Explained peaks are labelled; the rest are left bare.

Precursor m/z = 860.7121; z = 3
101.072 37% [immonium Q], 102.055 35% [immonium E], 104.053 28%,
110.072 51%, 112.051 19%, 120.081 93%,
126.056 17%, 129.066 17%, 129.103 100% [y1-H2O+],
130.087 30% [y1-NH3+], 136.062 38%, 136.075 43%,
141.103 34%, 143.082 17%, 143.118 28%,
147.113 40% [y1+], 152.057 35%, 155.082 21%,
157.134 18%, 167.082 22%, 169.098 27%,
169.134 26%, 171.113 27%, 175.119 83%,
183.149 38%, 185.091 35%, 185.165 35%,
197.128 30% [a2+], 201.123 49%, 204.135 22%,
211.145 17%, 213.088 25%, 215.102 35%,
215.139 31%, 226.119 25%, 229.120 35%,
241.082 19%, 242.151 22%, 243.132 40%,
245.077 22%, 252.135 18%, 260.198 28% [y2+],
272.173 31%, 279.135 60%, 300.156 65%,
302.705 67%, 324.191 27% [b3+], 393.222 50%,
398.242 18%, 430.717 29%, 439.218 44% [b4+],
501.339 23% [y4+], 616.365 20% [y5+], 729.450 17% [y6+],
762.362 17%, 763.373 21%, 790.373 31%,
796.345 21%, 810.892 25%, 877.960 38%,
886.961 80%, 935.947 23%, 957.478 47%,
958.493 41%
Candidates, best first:
- [Gln->pyro-Glu]-QLVDLDEDS[Phospho]EQEEEELDLQLK, 90%
Modified residues: cyclisation to pyroglutamate on the N-terminus and phosphorylation on S9; Elemental formula: C105H167N24O49P; Calculated mass: 2579.1051 Da; Bonds covered: 7 of 20; From protein: ATP-dependent RNA helicase (NCU09756, Q7S0W1); Residues: 366-386; Observed mass: 2579.114 Da; Order taken from the database: Q1-V3, L5-E15, L18-Q19

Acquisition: The sample was prepared from Neurospora crassa. The sample: strain: FGSC 2489; genotype: wild type; medium: Vogel's salts, pre-grown on 2% sucrose; treatment: D-galacturonic acid + L-rhamnose; dose: 1 mM each; time: 2 minute; extract: IMAC phosphopeptide enrichment. The digestion used trypsin. Analysis was carried out on Q Exactive.